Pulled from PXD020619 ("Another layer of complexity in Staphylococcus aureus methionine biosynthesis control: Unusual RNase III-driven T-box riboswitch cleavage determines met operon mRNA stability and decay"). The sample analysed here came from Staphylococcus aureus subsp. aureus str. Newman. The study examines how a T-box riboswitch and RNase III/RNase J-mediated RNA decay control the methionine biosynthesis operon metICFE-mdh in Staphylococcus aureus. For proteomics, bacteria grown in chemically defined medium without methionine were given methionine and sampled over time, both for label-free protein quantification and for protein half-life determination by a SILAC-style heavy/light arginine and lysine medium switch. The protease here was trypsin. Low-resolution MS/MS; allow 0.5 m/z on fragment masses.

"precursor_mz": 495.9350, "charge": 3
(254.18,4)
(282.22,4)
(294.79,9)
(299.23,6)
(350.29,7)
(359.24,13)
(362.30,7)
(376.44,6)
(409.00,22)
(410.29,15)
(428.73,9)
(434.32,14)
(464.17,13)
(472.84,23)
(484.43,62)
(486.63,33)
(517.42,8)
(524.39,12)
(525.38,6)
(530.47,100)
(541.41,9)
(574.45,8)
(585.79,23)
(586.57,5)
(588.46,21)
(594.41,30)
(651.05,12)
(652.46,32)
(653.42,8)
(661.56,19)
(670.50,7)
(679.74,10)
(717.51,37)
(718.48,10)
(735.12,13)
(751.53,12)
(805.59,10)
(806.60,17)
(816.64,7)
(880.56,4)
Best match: QGLQDQVEALKEK
Assignment confidence: high
Modifications: none
Calculated mass: 1484.7835 Da
Explained intensity: 58%
Bonds covered: 9 of 12
From protein: Bifunctional protein FolD (folD, A6QFS2)
Protein positions: 17-29
Species: Staphylococcus aureus
Measured neutral mass: 1484.783 Da
Assigned peaks:
(254.18,4) [n/a]
(282.22,4) [b3-NH3]
(294.79,9) [y5 2+]
(299.23,6) [b3]
(350.29,7) [y6-H2O 2+]
(359.24,13) [y6 2+]
(362.30,7) [n/a]
(376.44,6) [b7-H2O 2+]
(409.00,22) [y7 2+]
(410.29,15) [b4-NH3]
(428.73,9) [n/a]
(434.32,14) [y11 3+]
(464.17,13) [n/a]
(472.84,23) [y8 2+]
(484.43,62) [n/a]
(486.63,33) [n/a]
(517.42,8) [y4]
(524.39,12) [b5-H2O]
(525.38,6) [n/a]
(530.47,100) [y9 2+]
(541.41,9) [n/a]
(574.45,8) [n/a]
(585.79,23) [n/a]
(586.57,5) [n/a]
(588.46,21) [y5]
(594.41,30) [y10 2+]
(651.05,12) [y11 2+]
(652.46,32) [n/a]
(653.42,8) [n/a]
(661.56,19) [b12-H2O 2+]
(670.50,7) [n/a]
(679.74,10) [y12 2+]
(717.51,37) [y6]
(718.48,10) [y6 13C]
(735.12,13) [n/a]
(751.53,12) [n/a]
(805.59,10) [n/a]
(806.60,17) [n/a]
(816.64,7) [y7]
(880.56,4) [b8-H2O]